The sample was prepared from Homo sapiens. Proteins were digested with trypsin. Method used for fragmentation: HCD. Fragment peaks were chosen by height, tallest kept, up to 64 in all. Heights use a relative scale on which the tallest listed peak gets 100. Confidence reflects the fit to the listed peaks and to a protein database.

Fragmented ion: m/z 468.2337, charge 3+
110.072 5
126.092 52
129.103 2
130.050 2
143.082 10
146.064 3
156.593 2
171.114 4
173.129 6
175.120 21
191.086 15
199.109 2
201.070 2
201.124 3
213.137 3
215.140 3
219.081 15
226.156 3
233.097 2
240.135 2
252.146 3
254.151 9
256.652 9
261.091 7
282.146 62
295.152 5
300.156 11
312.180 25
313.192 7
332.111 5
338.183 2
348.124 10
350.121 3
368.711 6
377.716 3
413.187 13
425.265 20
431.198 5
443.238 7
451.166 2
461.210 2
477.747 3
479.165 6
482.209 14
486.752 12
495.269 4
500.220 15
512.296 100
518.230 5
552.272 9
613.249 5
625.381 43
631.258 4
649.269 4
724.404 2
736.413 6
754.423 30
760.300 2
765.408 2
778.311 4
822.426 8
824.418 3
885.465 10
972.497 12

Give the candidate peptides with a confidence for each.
{"(+42.01)-EKMSMEISIHR": "99%"}

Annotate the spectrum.
175.120: y1 +R, 312.180: y2 +H, 156.593: y2++, 425.265: y3 +I, 213.137: y3++, 512.296: y4 +S, 256.652: y4++, 625.381: y5 +I, 313.192: y5++, 754.423: y6 +E, 377.716: y6++, 885.465: y7 +M, 443.238: y7++, 972.497: y8 +S, 486.752: y8++, 552.272: y9++ +M, 300.156: b2 +(+42.01)-EK, 431.198: b3 +M, 518.230: b4 +S, 649.269: b5 +M, 778.311: b6 +E, 295.152: y2-NH3, 495.269: y4-NH3, 736.413: y6-H2O, 368.711: y6-H2O++, 477.747: y8-H2O++, 282.146: b2-H2O, 413.187: b3-H2O, 500.220: b4-H2O, 631.258: b5-H2O, 760.300: b6-H2O, 173.129: internal-IS-CO, 191.086: internal-MS-CO, 201.070: internal-MS-H2O, 201.124: internal-IS, 219.081: internal-MS, 233.097: internal-ME-CO, 261.091: internal-ME, 332.111: internal-MSM-H2O, 338.183: internal-SIH, 348.124: internal-SME, 350.121: internal-MSM, 461.210: internal-SMEI, 479.165: internal-MSME, 110.072: Imm-H

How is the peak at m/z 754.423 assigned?
Assignment for m/z 754.423: y6, i.e. the last 6 residues (EISIHR), charge 1+.

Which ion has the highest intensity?
The signal at m/z 512.296 corresponds to y4, namely the last 4 residues (SIHR), charge 1+.

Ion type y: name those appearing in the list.
y1, y2, y3, y4, y5, y6, y7, y8 and y9.

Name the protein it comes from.
Serine/threonine-protein kinase PLK1 (PLK1, P53350), residues 96 to 106.